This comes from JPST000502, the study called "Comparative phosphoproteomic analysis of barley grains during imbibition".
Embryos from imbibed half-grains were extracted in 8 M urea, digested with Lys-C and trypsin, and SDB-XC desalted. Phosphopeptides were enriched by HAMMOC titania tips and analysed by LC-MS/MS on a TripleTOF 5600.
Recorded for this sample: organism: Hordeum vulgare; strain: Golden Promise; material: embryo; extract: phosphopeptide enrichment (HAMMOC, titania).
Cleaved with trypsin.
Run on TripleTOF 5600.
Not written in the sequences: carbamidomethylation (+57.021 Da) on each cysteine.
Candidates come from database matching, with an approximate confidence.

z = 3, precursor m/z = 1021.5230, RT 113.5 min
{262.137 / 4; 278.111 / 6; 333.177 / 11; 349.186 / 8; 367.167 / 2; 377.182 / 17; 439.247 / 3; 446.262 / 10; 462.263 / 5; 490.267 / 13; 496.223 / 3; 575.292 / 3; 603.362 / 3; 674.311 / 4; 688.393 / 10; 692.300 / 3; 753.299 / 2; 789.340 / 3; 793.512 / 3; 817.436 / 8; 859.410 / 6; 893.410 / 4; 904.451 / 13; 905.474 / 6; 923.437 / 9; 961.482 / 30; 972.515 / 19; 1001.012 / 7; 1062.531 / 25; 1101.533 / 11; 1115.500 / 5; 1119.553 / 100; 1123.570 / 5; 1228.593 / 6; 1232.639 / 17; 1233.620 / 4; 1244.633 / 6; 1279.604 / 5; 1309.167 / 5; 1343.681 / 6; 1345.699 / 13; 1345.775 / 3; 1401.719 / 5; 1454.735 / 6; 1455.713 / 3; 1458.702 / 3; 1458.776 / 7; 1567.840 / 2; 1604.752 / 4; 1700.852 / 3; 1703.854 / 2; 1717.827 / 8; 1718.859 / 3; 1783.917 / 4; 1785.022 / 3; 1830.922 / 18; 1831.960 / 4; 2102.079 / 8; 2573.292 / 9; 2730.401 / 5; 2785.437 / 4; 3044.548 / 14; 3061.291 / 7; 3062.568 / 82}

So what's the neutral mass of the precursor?
That works out to 3061.547 Da: (m/z − 1.00728) × 3.

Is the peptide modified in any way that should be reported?
Nope.

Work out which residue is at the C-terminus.
It is lysine (K).

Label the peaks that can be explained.
ion	m/z
y2	262.14
y3	333.18
y4	446.26
y5	575.29
y6	688.39
y7	817.44
y8	904.45
y9	961.48
y10	1062.53
y11	1119.55
y12	1232.64
y13	1345.70
y14	1458.78
y25	2573.29
y26++	1343.68
y27	2785.44
b3	278.11
b4	377.18
b5	490.27
b9	893.41
b13	1279.60
b16	1604.75
b17	1717.83
b17++	859.41
b18	1830.92
b19++	972.52
b20++	1001.01
b21	2102.08
b23++	1123.57
b25++	1244.63
b26++	1309.17
b27	2730.40
b29++	1458.70
y11-H2O	1101.53
b7-H2O	674.31
b8-NH3	789.34
a4	349.19
parent	3062.57

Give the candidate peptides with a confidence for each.
GGYVISDNSSGNKPDLILIGTGSELEIADK
Assignment confidence: 99%

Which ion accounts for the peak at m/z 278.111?
The m/z 278.111 peak is b3, meaning the first 3 residues (GGY), charge 1+.

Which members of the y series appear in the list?
y2, y3, y4, y5, y6, y7, y8, y9, y10, y11, y12, y13, y14, y25, y26 and y27.

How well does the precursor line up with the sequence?
That is an error of +0.5 ppm, since the calculated m/z is 1021.5225.